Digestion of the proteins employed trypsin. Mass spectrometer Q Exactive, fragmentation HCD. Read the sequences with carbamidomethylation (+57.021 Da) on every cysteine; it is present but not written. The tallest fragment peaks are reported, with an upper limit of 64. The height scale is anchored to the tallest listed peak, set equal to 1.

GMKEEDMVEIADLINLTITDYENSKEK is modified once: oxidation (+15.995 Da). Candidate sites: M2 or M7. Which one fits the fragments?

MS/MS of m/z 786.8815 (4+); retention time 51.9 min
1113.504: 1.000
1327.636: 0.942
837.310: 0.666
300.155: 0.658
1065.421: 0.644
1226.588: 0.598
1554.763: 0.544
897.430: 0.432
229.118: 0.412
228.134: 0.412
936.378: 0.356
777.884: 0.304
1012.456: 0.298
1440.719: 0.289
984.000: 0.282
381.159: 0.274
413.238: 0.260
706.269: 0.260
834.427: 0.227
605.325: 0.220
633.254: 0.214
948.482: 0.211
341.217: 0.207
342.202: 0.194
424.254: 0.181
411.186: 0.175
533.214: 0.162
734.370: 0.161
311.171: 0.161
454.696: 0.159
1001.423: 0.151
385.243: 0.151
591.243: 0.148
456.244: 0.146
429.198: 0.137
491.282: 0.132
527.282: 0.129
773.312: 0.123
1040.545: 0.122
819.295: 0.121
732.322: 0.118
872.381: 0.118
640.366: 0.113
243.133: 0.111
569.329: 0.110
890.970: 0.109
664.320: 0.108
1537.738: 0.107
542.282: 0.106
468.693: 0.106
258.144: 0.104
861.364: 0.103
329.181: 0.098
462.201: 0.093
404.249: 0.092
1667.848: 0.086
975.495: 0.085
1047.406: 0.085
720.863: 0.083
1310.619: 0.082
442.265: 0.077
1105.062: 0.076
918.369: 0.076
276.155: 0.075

The site of modification is M2; the peptide is GM[+15.9949]KEEDMVEIADLINLTITDYENSKEK. With the modification on M2 there is a fit to b4 at 462.201, b5 at 591.243 and b6 at 706.269; with it on M7 there is not.

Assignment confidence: almost certain
Peaks accounted for: 228.13 [int(IN)], 229.12 [int(VE)], 243.13 [int(EI)], 258.14 [y2-18], 276.16 [y2], 300.16 [int(IAD)], 311.17 [int(NLT-18)], 329.18 [int(NLT)], 341.22 [int(LIN)], 342.20 [int(VEI)], 404.25 [y3], 413.24 [int(VEIA)], 429.20 [int(EIAD)], 442.27 [int(INLT)], 456.24 [int(DLIN)], 462.20 [b4], 468.69 [b8^2+], 491.28 [y4], 533.21 [b9^2+], 591.24 [b5], 605.33 [y5], 664.32 [y11^2+], 706.27 [b6], 720.86 [y12^2+], 734.37 [y6], 773.31 [b7-64], 777.88 [y13^2+], 819.30 [b7-18], 834.43 [y14^2+], 837.31 [b7], 872.38 [b8-64], 890.97 [y15^2+], 897.43 [y7], 918.37 [b8-18], 936.38 [b8], 948.48 [y16^2+], 975.50 [y17-17^2+], 984.00 [y17^2+], 1001.42 [b9-64], 1012.46 [y8], 1040.55 [y18^2+], 1047.41 [b9-18], 1065.42 [b9], 1105.06 [y19^2+], 1113.50 [y9], 1226.59 [y10], 1310.62 [y11-17], 1327.64 [y11], 1440.72 [y12], 1537.74 [y13-17], 1554.76 [y13], 1667.85 [y14]